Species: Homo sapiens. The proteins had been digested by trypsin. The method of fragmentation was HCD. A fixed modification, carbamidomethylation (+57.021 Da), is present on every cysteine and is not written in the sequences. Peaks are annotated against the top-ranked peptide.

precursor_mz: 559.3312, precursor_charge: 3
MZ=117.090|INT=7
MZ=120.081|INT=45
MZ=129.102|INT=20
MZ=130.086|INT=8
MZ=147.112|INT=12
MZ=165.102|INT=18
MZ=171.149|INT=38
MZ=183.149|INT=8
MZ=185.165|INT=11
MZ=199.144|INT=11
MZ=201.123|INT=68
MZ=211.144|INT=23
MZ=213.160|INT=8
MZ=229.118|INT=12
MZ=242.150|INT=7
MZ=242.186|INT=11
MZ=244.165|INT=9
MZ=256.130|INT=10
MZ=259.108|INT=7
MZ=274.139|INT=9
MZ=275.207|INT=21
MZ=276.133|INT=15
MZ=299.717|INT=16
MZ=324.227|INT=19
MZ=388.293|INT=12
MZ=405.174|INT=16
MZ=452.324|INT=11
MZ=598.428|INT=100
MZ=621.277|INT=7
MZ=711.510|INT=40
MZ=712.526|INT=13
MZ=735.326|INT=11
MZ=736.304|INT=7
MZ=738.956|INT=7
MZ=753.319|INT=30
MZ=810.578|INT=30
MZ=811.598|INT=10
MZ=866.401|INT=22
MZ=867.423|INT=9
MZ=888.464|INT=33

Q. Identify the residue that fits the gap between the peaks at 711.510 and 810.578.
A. The gap is 99.068, which matches valine (V), residue mass 99.068.

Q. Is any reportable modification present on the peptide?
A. No, nothing to report.

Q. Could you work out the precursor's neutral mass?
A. The m/z less the proton mass (1.00728), all multiplied by 3, is 1674.972 Da.

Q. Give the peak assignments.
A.
598.428	y5
120.081	imm. F
711.510	y6
753.319	b6
810.578	y7
211.144	int(IP)
866.401	b7
275.207	y2
129.102	y1-H2O
324.227	int(IPL)
299.717	y5++
405.174	b3
276.133	b2
388.293	y3
147.112	y1
242.186	int(IK)
452.324	int(PLIK)
185.165	int(IV-CO)
183.149	int(IP-CO)
130.086	y1-NH3
213.160	int(IV)
259.108	b2-NH3

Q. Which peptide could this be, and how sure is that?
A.
1. FQEFSNIVIPLIKK (very high)

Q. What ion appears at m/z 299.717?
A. m/z 299.717, ion y5++, the last 5 residues (PLIKK), charge 2+.